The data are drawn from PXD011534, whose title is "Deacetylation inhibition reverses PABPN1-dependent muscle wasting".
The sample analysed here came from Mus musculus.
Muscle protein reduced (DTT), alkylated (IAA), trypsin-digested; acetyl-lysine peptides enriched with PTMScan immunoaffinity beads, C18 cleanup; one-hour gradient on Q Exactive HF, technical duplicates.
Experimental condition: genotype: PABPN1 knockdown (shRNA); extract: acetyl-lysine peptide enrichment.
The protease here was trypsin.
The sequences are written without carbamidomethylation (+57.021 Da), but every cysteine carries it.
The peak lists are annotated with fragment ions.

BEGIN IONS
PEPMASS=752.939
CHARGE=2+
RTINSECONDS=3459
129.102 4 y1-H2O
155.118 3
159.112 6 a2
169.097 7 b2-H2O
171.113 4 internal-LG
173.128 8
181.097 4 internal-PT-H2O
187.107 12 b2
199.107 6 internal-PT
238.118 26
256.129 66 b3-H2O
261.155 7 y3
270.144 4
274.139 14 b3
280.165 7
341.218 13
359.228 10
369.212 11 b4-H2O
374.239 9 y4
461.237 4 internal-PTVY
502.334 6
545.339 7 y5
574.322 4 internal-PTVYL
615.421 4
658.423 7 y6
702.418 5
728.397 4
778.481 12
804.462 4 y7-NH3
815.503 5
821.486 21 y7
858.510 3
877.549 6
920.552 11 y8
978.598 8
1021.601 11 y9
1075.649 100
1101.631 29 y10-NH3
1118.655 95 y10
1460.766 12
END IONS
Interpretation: VSSLPTVYLK[+43.0058]LGGK
Certainty: 90%
Mods: carbamylation on K10; Intensity explained: 59%; Measured neutral mass: 1503.863 Da